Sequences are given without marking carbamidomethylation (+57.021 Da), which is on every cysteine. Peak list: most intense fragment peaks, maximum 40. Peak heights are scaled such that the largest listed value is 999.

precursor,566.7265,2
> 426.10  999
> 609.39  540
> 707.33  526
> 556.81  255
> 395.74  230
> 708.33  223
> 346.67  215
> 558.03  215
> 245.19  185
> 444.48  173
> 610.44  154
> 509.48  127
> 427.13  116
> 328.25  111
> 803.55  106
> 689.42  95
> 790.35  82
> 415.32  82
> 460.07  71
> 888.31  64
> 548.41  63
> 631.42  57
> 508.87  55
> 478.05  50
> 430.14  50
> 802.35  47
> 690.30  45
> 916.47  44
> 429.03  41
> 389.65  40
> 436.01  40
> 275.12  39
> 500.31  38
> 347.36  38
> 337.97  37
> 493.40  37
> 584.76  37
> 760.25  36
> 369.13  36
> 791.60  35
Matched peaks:
m/z 275.12: y2+ +QK
m/z 707.33: y6+
m/z 493.40: y8++ +PT[Phospho]
m/z 245.19: b2+ +FP
m/z 426.10: b3+ +T[Phospho]
m/z 415.32: y4-H3PO4+
m/z 609.39: y6-H3PO4+
m/z 689.42: y6-H2O+
m/z 790.35: y7-H3PO4+
m/z 395.74: y7-H3PO4++
m/z 328.25: b3-H3PO4+
m/z 760.25: b7-H3PO4+
m/z 444.48: y8-H3PO4++ or y7++
m/z 427.13: b3+ iso1
m/z 610.44: y6-H3PO4+ iso1
m/z 708.33: y6+ iso1
Potential peptides:
1) FPT[Phospho]PPGT[Phospho]QK, 0.99
Modifications: phosphorylation on T3 and phosphorylation on T7
Chemical formula: C45H71N11O19P2
Mass error: -1.6 ppm
Share of listed intensity explained: 67%
Bonds covered: 4 of 8
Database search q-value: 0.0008
Precursor neutral mass: 1131.438 Da

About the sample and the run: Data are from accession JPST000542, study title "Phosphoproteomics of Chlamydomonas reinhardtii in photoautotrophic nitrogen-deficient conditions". Phosphopeptide-enriched digests of Chlamydomonas cells analysed by LC-MS/MS on an LTQ Orbitrap. Digestion enzyme: trypsin. Analysis was carried out on LTQ Orbitrap. Fragment tolerance: 0.5 m/z.